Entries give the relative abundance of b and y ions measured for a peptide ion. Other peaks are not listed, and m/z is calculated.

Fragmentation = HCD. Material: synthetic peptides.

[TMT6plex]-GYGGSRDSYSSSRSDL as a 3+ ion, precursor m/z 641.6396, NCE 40
132.102 Th, 30 <y(1)>
247.129 Th, 26 <y(2)>
287.192 Th, 39 <b(1)>
334.161 Th, 4 <y(3)>
404.219 Th, 39 <b(6)²⁺>
450.255 Th, 43 <b(2)>
461.733 Th, 87 <b(7)²⁺>
490.262 Th, 9 <y(4)>
505.249 Th, 43 <b(8)²⁺>
507.276 Th, 48 <b(3)>
564.298 Th, 83 <b(4)>
577.294 Th, 22 <y(5)>
586.780 Th, 35 <b(9)²⁺>
630.296 Th, 43 <b(10)²⁺>
636.794 Th, 4 <y(11)²⁺>
651.330 Th, 61 <b(5)>
664.326 Th, 39 <y(6)>
673.812 Th, 48 <b(11)²⁺>
708.821 Th, 22 <y(13)²⁺>
717.328 Th, 43 <b(12)²⁺>
737.332 Th, 22 <y(14)²⁺>
751.358 Th, 100 <y(7)>
818.864 Th, 35 <y(15)²⁺>
896.408 Th, 4 <b(15)²⁺>
914.421 Th, 39 <y(8)>
1001.453 Th, 43 <y(9)>
1116.480 Th, 26 <y(10)>

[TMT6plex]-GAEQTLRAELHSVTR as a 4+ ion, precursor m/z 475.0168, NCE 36
175.119 Th, 29 <y(1)>
276.167 Th, 9 <y(2)>
287.192 Th, 2 <b(1)>
300.167 Th, 13 <y(5)²⁺>
356.709 Th, 3 <y(6)²⁺>
358.229 Th, 8 <b(2)>
375.235 Th, 15 <y(3)>
462.267 Th, 65 <y(4)>
479.267 Th, 3 <b(11)³⁺>
487.271 Th, 12 <b(3)>
493.285 Th, 8 <b(7)²⁺>
508.277 Th, 4 <b(12)³⁺>
528.804 Th, 6 <b(8)²⁺>
534.799 Th, 1 <y(9)²⁺>
591.341 Th, 4 <y(10)²⁺>
593.325 Th, 100 <b(9)²⁺>
599.326 Th, 8 <y(5)>
615.330 Th, 6 <b(4)>
641.865 Th, 7 <y(11)²⁺>
649.867 Th, 43 <b(10)²⁺>
705.894 Th, 2 <y(12)²⁺>
712.410 Th, 4 <y(6)>
716.378 Th, 3 <b(5)>
761.912 Th, 2 <b(12)²⁺>
770.416 Th, 3 <y(13)²⁺>
805.934 Th, 1 <y(14)²⁺>
829.462 Th, 2 <b(6)>
841.453 Th, 2 <y(7)>
912.490 Th, 1 <y(8)>
1185.642 Th, 2 <b(9)>

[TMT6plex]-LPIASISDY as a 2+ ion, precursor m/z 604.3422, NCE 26
182.081 Th, 49 <y(1)>
297.108 Th, 26 <y(2)>
343.254 Th, 12 <b(1)>
384.140 Th, 13 <y(3)>
553.391 Th, 23 <b(3)>
624.428 Th, 38 <b(4)>
711.460 Th, 100 <b(5)>
824.544 Th, 47 <b(6)>
911.576 Th, 38 <b(7)>
1026.603 Th, 32 <b(8)>

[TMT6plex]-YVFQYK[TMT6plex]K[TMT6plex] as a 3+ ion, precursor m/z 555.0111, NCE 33
367.270 Th, 14 <y(2)²⁺>
376.276 Th, 49 <y(1)>
393.234 Th, 75 <b(1)>
448.802 Th, 31 <y(3)²⁺>
492.302 Th, 54 <b(2)>
512.831 Th, 33 <y(4)²⁺>
586.366 Th, 100 <y(5)²⁺>
635.900 Th, 90 <y(6)²⁺>
639.370 Th, 20 <b(3)>
644.379 Th, 25 <b(6)²⁺>
733.534 Th, 7 <y(2)>
767.429 Th, 18 <b(4)>
1024.656 Th, 4 <y(4)>
1171.724 Th, 4 <y(5)>

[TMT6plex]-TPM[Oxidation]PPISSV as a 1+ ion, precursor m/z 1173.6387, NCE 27
331.218 Th, 21 <b(1)>
502.287 Th, 2 <y(5)>
575.306 Th, 36 <b(3)>
599.340 Th, 100 <y(6)>
672.359 Th, 4 <b(4)>
843.428 Th, 62 <y(8)>
882.496 Th, 13 <b(6)>
969.528 Th, 10 <b(7)>
1056.560 Th, 6 <b(8)>